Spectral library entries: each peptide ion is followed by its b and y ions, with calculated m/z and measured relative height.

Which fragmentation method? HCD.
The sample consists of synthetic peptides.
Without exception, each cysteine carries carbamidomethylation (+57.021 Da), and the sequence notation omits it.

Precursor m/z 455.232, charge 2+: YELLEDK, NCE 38
147.113 37 y1
252.637 1 y4^2
262.140 100 y2
293.113 42 b2
391.182 36 y3
406.197 2 b3
504.266 40 y4
617.350 35 y5
746.393 14 y6

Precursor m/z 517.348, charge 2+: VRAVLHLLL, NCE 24
132.102 4 y1
245.186 13 y2
338.716 40 b6^2
358.270 4 y3
395.258 100 b7^2
426.282 1 b4
451.800 81 b8^2
495.329 4 y4
539.366 5 b5
676.425 21 b6
789.509 15 b7

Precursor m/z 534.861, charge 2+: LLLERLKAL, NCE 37
132.102 11 y1
203.139 11 y2
227.175 25 b2
331.234 4 y3
340.259 1 b3
365.235 1 y6^2
421.777 6 y7^2
433.795 1 b7^2
444.318 1 y4
469.313 12 b8^2
478.319 8 y8^2
600.419 10 y5
625.403 9 b5
729.462 35 y6
738.487 2 b6
842.546 100 y7
866.582 14 b7
937.619 3 b8
955.630 32 y8

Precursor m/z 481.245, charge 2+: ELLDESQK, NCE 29
147.113 8 y1
243.134 15 b2
275.171 5 y2
303.640 1 y5^2
356.218 1 b3
360.182 18 y6^2
362.203 23 y3
416.724 2 y7^2
471.245 1 b4
491.246 34 y4
606.273 100 y5
719.357 71 y6
832.441 3 y7

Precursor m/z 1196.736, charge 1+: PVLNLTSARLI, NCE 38
197.128 88 b2
245.186 4 y2
310.213 46 b3
401.287 10 y3
424.255 100 b4
472.324 15 y4
537.340 32 b5
559.356 13 y5
638.387 8 b6
660.404 8 y6
773.488 9 y7
887.531 6 y8
952.557 26 b9
1000.615 5 y9
1065.641 14 b10

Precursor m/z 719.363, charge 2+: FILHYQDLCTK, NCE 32
147.113 18 y1
248.160 30 y2
261.160 49 b2
374.244 3 b3
408.191 25 y3
459.229 4 b7^2
511.303 19 b4
521.275 28 y4
532.745 96 y8^2
589.287 28 y9^2
636.302 18 y5
645.829 11 y10^2
674.366 5 b5
764.361 31 y6
802.425 4 b6
917.452 34 b7
927.424 100 y7
1030.536 10 b8
1064.483 48 y8
1177.567 26 y9
1190.566 5 b9

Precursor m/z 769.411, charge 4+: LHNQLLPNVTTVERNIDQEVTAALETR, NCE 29
175.119 6 y1
251.150 15 b2
276.167 19 y2
303.672 1 b5^2
330.687 1 y6^2
360.214 2 b6^2
365.193 3 b3
381.211 4 y7^2
405.209 19 y3
408.740 2 b7^2
465.761 5 b8^2
493.252 7 b4
515.296 13 b9^2
518.293 28 y4
565.819 6 b10^2
589.330 52 y5
606.336 26 b5
616.343 5 b11^2
660.367 42 y6
665.878 1 b12^2
696.039 2 b18^3
719.420 69 b6
730.399 3 b13^2
739.054 10 b19^3
761.415 100 y7
786.075 5 y21^3
805.759 8 b21^3
808.424 8 y14^2
808.449 8 b14^2
816.473 1 b7
823.770 1 y22^3
860.484 22 y8
865.471 5 b15^2
872.945 10 y15^2
922.013 14 b16^2
930.516 13 b8
973.003 20 y17^2
979.526 16 b17^2
989.526 8 y9
1023.527 29 y18^2
1029.584 9 b9
1043.556 16 b18^2
1073.061 4 y19^2
1108.077 39 b19^2
1117.585 4 y10
1130.082 3 y20^2
1157.611 6 b20^2
1178.609 6 y21^2
1232.612 2 y11

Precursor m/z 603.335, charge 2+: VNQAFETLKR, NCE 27
175.119 20 y1
214.119 36 b2
303.214 9 y2
342.177 36 b3
397.232 2 y6^2
413.214 21 b4
416.298 6 y3
432.751 4 y7^2
496.780 48 y8^2
517.346 21 y4
553.801 100 y9^2
560.283 4 b5
646.388 39 y5
689.325 2 b6
790.373 1 b7
793.457 88 y6
864.494 83 y7
903.457 1 b8
992.552 45 y8
1106.595 6 y9

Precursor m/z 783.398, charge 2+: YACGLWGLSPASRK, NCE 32
147.113 9 y1
235.108 9 b2
395.138 14 b3
452.160 12 b4
558.336 32 y5
565.244 12 b5
586.333 3 y11^2
645.368 40 y6
666.348 23 y12^2
701.867 7 y13^2
751.323 5 b6
758.452 9 y7
808.345 3 b7
815.473 83 y8
921.429 3 b8
1001.553 100 y9
1114.637 10 y10
1171.658 25 y11
1331.689 7 y12